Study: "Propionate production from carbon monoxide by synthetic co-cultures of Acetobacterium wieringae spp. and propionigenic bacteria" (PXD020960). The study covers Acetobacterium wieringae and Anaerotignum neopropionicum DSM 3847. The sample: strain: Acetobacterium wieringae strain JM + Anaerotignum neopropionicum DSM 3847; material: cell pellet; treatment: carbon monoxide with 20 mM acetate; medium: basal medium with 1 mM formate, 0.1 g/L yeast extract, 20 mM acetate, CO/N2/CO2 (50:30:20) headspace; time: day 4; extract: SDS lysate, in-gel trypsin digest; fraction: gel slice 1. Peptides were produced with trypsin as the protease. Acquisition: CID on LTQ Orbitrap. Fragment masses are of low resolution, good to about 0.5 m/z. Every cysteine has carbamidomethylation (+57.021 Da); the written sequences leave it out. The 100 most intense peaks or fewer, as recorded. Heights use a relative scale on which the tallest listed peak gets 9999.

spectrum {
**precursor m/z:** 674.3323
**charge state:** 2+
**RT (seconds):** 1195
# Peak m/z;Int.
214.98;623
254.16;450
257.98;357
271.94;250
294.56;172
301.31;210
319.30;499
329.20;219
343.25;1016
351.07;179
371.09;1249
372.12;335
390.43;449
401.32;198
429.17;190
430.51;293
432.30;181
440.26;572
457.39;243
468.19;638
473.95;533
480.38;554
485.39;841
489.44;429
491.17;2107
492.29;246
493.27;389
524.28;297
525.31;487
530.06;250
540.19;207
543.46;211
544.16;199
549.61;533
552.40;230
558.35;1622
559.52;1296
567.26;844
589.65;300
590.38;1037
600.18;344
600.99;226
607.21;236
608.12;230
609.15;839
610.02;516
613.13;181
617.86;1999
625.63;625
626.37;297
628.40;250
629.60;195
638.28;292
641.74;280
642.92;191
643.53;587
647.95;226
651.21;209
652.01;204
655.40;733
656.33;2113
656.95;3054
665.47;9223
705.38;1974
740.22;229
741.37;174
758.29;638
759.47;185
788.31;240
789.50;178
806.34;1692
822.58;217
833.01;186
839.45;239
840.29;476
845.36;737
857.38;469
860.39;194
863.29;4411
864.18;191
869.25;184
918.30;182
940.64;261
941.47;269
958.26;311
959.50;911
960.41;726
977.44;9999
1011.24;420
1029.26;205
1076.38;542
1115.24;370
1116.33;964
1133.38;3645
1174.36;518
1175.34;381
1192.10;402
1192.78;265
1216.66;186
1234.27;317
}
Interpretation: ITGVNGTDVTAYH, 99%
Elemental formula: C58H90N16O21; Monoisotopic mass: 1346.6466 Da; Cleavages seen: 10 of 12; From protein: Clostridial hydrophobic W (FXB42_07820, A0A5D0WNU2); Protein's organism: Acetobacterium wieringae
Fragment matches: {"214.98": "b2", "254.16": "b3-18", "319.30": "y2", "343.25": "a4", "371.09": "b4", "468.19": "b5-17", "485.39": "b5", "491.17": "y4", "492.29": "y4 isotope", "524.28": "b6-18", "525.31": "b6-17", "558.35": "y11-18^2", "567.26": "y11^2", "590.38": "y5", "617.86": "y12^2", "626.37": "b7-17", "665.47": "p-18^2", "705.38": "y6", "758.29": "b8", "759.47": "b8 isotope", "788.31": "y7-18", "806.34": "y7", "839.45": "b9-18", "840.29": "b9-17", "845.36": "y8-18", "857.38": "b9", "863.29": "y8", "864.18": "y8 isotope", "941.47": "b10-17", "959.50": "y9-18", "977.44": "y9", "1076.38": "y10", "1116.33": "y11-17", "1133.38": "y11"}